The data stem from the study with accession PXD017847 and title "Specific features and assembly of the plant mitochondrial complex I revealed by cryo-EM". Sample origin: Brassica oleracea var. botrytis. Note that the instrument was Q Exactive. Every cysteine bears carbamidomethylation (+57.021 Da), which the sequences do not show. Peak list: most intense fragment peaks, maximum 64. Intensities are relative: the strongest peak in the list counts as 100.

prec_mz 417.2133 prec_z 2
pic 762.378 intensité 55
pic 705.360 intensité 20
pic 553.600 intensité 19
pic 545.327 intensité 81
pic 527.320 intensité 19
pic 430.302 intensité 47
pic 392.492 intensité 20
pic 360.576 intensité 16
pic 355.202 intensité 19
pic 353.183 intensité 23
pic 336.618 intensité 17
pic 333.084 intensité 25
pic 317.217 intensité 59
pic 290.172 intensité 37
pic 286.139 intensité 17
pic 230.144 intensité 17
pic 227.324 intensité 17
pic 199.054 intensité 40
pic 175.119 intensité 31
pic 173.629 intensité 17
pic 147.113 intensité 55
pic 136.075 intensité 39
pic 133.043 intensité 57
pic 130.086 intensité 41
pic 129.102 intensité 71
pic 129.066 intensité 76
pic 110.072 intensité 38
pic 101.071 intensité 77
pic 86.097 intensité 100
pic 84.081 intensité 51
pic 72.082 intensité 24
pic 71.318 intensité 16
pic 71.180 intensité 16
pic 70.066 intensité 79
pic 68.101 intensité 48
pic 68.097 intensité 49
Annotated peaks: [(147.113, "y1 +K"), (317.217, "y3 +GL"), (430.302, "y4 +L"), (545.327, "y5 +D"), (705.360, "y6 +C"), (353.183, "y6^2"), (762.378, "y7 +G"), (129.066, "b2 +AG"), (129.102, "y1-H2O"), (130.086, "y1-NH3"), (527.320, "y5-H2O"), (101.071, "a2"), (286.139, "internal DLG"), (333.084, "internal GCD"), (84.081, "immonium K-NH3"), (86.097, "immonium L/I"), (133.043, "immonium C(cam)")]
First choice: AGCDLGLK
Certainty: almost certain
Elemental formula: C34H60N10O12S; Calculated monoisotopic mass: 832.4113 Da; Share of listed intensity explained: 61%; Cleavages seen: 6 of 7; Measured neutral mass: 832.412 Da